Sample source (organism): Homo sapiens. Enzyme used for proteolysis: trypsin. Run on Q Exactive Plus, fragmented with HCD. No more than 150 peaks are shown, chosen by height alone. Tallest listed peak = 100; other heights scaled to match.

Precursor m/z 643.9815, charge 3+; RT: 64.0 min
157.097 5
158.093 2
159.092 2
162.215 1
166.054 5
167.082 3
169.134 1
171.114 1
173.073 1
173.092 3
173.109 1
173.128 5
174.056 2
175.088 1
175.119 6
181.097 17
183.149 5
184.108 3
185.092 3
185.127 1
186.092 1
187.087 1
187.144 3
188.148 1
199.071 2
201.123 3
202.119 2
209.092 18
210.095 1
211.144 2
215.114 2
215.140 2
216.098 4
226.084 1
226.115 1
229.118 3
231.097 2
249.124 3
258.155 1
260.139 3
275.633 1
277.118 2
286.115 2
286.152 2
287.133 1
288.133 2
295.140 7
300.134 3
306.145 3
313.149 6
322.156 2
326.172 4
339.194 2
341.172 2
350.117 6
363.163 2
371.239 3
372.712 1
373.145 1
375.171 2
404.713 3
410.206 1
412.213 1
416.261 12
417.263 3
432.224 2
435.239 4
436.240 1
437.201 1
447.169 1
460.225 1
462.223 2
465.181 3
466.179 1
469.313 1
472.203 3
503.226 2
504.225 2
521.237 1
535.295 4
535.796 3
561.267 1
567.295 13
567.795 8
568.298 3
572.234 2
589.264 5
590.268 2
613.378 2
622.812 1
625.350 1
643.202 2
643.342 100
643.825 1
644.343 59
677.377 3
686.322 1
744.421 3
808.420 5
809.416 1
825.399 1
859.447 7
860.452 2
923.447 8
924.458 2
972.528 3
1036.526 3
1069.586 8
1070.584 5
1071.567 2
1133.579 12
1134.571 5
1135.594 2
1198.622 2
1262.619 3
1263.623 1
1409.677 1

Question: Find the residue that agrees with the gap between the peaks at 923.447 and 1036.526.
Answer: The interval measures 113.079 and matches leucine or isoleucine (L/I), residue mass 113.084.

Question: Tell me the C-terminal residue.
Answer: R = arginine.

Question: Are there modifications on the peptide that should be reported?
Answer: Yes, namely cyclisation to pyroglutamate on the N-terminus, a diglycine remnant of ubiquitin on K12 and oxidation on M14.

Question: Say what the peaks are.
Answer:
mz,ion
175.119,y1
322.156,y2
435.239,y3
677.377,y4
339.194,y4^2+
808.420,y5
404.713,y5^2+
923.447,y6
462.223,y6^2+
1036.526,y7
1133.579,y8
567.295,y8^2+
1262.619,y9
1409.677,y10
209.092,b2
306.145,b3
521.237,b5
158.093,y1-17
258.155,y2-64
371.239,y3-64
613.378,y4-64
744.421,y5-64
372.712,y5-64^2+
859.447,y6-64
972.528,y7-64
1069.586,y8-64
535.295,y8-64^2+
1198.622,y9-64
622.812,y9-18^2+
288.133,b3-18
375.171,b4-18
503.226,b5-18
181.097,a2
295.140,int. PSQ-18
313.149,int. PSQ
326.172,int. PLD
410.206,int. PPSQ
589.264,int. PSQFE
210.095,b2 13C
436.240,y3 13C
535.796,y8-64^2+ 13C
567.795,y8^2+ 13C
568.298,y8^2+ 13C2
590.268,int. PSQFE 13C
809.416,y5 13C
860.452,y6-64 13C
924.458,y6 13C
1070.584,y8-64 13C
1263.623,y9 13C

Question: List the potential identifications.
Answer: (-17.03)-QPPSQFEPLDMK(+114.04)LM(+15.99)R, high

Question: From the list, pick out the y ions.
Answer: y1, y2, y3, y4, y5, y6, y7, y8, y9 and y10.

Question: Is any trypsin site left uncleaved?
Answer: No missed sites.

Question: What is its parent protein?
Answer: DNA replication licensing factor MCM7 (MCM7, P33993), residues 546 to 560.